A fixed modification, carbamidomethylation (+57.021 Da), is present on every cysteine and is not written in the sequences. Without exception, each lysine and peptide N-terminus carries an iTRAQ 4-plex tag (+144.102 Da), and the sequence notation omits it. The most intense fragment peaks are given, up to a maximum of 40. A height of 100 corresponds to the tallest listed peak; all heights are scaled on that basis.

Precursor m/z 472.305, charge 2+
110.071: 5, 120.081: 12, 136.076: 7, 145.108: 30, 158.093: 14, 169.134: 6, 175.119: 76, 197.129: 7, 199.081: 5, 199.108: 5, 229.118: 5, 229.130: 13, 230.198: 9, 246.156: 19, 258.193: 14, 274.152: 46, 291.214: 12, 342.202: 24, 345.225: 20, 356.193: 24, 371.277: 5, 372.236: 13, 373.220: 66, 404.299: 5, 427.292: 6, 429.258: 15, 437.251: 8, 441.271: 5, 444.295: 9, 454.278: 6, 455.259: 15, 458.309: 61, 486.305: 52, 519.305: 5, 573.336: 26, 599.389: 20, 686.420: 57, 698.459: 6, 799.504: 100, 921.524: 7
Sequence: LLDIVAR 0.98
PTMs: only the fixed ones
Formula: C40[13C]3H78N11[15N]O11
Matched intensity: 54%
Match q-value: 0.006
Source protein: Heat shock protein 75 kDa, mitochondrial (Trap1, Q9CQN1)
Observed mass: 942.595 Da
Order not shown by the fragments: none
Interpreted peaks:
  175.119 y1
  458.309 y4
  686.420 y6
  486.305 b3
  145.108 whole tag
  573.336 y5
  342.202 int(LDI)
  345.225 y3
  599.389 b4
  246.156 y2
  258.193 b1
  158.093 y1-NH3
  229.130 y2-NH3
  230.198 a1
  698.459 b5
  371.277 b2
  441.271 int(LDIV)
  229.118 int(LD)

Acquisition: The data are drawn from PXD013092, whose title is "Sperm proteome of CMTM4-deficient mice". This sample is of Mus musculus origin. Experimental condition: material: sperm; itraq mix: Cmtm4 knockout and wild type. Proteins were digested with trypsin. Analysis was carried out on Q Exactive.